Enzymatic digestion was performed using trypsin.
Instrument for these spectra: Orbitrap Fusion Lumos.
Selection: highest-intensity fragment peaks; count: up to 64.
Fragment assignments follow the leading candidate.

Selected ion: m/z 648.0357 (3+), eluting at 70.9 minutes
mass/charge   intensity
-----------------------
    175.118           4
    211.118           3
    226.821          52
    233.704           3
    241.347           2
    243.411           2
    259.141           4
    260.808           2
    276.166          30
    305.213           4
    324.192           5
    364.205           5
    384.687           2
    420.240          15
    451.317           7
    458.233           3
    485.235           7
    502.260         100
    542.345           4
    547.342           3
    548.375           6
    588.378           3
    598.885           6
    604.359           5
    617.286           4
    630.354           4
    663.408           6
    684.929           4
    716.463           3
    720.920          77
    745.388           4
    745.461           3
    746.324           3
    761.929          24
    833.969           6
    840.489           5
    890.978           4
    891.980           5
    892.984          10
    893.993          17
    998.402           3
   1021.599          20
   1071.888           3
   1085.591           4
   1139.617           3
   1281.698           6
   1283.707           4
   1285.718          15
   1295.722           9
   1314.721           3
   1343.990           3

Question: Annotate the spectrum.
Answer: [(175.118, "y1"), (276.166, "y2"), (502.260, "y4"), (617.286, "y5"), (746.324, "y6"), (1295.722, "y11"), (761.929, "y13++"), (420.240, "b1"), (324.192, "b3++"), (542.345, "b7++"), (598.885, "b8++"), (663.408, "b9++"), (720.920, "b10++"), (833.969, "b12++"), (259.141, "y2-NH3"), (485.235, "y4-NH3"), (630.354, "b3-NH3"), (364.205, "b4-NH3++"), (840.489, "b5-NH3"), (305.213, "intact tag")]

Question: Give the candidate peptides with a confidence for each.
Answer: [TMTpro]-DARPLLLIEDPETR
Match confidence: very strong

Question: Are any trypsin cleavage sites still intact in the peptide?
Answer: The peptide contains none.